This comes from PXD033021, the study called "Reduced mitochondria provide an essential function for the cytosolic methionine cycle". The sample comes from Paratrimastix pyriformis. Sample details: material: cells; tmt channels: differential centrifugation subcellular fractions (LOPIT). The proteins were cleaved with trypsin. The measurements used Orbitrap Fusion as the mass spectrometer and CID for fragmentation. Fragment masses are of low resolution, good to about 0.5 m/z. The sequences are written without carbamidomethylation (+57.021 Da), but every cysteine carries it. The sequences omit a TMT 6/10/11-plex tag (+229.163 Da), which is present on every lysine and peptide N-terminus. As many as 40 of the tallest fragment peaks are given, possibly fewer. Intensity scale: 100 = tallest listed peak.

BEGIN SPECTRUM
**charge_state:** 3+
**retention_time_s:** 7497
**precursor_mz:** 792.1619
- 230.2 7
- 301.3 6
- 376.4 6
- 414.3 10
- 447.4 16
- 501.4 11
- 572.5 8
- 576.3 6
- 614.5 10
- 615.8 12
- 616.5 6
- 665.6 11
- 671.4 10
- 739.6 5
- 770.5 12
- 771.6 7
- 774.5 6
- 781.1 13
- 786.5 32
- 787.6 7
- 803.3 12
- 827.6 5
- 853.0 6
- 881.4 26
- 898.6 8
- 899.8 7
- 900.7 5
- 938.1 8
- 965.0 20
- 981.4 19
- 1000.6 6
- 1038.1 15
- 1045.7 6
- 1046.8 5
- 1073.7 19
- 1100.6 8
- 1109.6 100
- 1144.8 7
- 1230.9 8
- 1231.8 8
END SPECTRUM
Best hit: ALSLGVGAFVSKPLEAK - 99%
Formula: C102[13C]12H191N22[15N]3O28
Calculated mass: 2373.4604 Da
Precursor mass error: +1.5 ppm
Bond coverage: 15 of 16
Measured neutral mass: 2373.464 Da
Specificity: one end was not made by the enzyme
Stretches of unproven order: P13-L14
Annotated peaks:
301.3  b1
376.4  y1
414.3  b2
447.4  y2
501.4  b3
572.5  y6(2+)
576.3  y3
614.5  b4
615.8  y7(2+)
616.5  b11(2+)
665.6  y8(2+)
671.4  b5
770.5  b6
771.6  b6 iso1
774.5  y10(2+)
786.5  y5
787.6  y5 iso1
803.3  y11(2+)
827.6  b7
881.4  y13(2+)
898.6  b8
965.0  b15(2+)
981.4  y15(2+)
1045.7  b9
1144.8  b10
1230.9  y7
1231.8  b11